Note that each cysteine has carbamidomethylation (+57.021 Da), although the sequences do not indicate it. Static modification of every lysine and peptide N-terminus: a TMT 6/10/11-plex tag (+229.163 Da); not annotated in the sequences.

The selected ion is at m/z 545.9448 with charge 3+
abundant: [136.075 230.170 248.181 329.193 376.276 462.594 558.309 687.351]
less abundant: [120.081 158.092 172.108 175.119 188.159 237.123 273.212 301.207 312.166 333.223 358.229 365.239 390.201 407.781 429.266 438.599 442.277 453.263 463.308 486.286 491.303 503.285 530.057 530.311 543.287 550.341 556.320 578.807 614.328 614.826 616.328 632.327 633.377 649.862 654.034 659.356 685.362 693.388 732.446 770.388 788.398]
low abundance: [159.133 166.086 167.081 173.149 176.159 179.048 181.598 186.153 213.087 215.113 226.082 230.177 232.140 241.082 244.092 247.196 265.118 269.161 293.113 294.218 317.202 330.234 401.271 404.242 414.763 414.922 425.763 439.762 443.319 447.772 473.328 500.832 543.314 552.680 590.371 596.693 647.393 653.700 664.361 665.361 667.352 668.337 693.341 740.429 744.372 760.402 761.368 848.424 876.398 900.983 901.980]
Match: QAEETYENIPGR (near certain)
Chemical formula: C67[13C]4H111N18[15N]O25
Monoisotopic mass: 1634.8103 Da
Precursor error: +1.4 ppm
Backbone bonds with an ion: 11 of 11
Protein: Importin 5 (Ipo5, A0ABK0LAL4)
Protein positions: 173-184
Taxon: Rattus norvegicus
Order not fixed by the main ion series: none
Assignments:
  175.119 y1+
  232.140 y2+
  329.193 y3+
  442.277 y4+
  556.320 y5+
  685.362 y6+
  848.424 y7+
  358.229 b1+
  429.266 b2+
  558.309 b3+
  687.351 b4+
  788.398 b5+
  158.092 y1-NH3+
  215.113 y2-NH3+
  312.166 y3-NH3+
  667.352 y6-H2O+
  668.337 y6-NH3+
  770.388 b5-H2O+
  330.234 a1+
  401.271 a2+
  530.311 a3+
  659.356 a4+
  760.402 a5+
  136.075 imm Y
  230.170 intact tag

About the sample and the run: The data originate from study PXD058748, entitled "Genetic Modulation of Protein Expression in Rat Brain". Species of origin: Rattus norvegicus. Sample details: material: whole brain. Protein digestion was performed with trypsin. Instrument and fragmentation method: Orbitrap Fusion, HCD.